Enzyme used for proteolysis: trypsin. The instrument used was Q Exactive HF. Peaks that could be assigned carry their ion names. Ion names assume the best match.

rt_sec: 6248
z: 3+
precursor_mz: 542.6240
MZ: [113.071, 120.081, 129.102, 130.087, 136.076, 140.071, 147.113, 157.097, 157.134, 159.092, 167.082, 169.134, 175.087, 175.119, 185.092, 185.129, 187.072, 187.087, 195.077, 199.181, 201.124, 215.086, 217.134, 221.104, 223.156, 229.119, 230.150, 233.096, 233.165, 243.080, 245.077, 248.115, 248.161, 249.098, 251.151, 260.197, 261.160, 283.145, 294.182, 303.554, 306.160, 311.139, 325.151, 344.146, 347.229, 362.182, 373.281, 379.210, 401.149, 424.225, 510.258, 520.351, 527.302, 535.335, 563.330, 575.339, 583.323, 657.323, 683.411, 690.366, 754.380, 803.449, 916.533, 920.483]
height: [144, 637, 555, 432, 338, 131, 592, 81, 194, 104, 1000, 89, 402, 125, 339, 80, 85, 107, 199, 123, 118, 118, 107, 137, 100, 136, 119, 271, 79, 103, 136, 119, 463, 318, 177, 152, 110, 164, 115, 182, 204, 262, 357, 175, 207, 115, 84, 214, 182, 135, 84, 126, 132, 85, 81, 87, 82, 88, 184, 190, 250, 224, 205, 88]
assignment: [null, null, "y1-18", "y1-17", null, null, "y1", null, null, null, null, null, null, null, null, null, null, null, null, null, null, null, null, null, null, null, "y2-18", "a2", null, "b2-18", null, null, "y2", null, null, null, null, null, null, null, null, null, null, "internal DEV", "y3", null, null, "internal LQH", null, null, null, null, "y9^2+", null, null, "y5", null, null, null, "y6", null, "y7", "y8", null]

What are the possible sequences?
  EMALQHLIDEVVTK - 99%

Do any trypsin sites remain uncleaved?
No missed cleavages.

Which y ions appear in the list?
y1, y2, y3, y5, y6, y7, y8 and y9.

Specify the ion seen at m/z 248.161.
m/z 248.161 represents y2, namely the last 2 residues (TK), charge 1+.

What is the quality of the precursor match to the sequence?
The error is +0.4 ppm, given a calculated m/z of 542.6238.